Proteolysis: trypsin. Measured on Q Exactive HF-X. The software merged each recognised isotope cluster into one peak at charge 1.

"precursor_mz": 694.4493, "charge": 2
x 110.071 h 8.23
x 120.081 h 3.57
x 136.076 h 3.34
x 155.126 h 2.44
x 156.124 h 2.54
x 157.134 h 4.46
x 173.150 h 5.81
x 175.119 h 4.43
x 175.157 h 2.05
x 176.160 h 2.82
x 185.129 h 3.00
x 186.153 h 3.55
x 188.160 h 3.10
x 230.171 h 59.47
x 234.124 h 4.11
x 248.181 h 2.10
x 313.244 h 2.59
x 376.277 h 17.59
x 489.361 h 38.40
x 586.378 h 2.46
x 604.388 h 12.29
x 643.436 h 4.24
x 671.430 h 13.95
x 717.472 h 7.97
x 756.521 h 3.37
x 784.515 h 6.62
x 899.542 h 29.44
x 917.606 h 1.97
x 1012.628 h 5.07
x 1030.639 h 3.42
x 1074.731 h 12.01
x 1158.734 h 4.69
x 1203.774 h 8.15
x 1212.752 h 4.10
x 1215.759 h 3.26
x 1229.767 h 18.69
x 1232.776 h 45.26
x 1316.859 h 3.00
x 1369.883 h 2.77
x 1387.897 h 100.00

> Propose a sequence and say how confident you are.
ALEK[TMT6plex]IDLK[TMT6plex] (confidence 99%)

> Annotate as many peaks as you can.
{"a(2)": 157.134, "b(2)": 185.129, "cleaved tag": 230.171, "y(1)": 376.277, "y(2)": 489.361, "y(3)-H2O": 586.378, "y(3)": 604.388, "a(4)": 643.436, "b(4)": 671.430, "y(4)": 717.472, "a(5)": 756.521, "b(5)": 784.515, "b(6)": 899.542, "b(7)": 1012.628, "y(5)": 1074.731, "y(6)": 1203.774, "y(7)": 1316.859, "p": 1387.897}

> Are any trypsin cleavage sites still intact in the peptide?
Missed after K4; count 1.

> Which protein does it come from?
Large ribosomal subunit protein uL3 (RPL3, P39023), residues 359 to 366.

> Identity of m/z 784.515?
m/z 784.515, ion b(5), the first 5 residues (ALEKI), charge 1+.

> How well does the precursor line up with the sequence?
Taking 694.4499 as the calculated m/z, the error equals -0.8 ppm.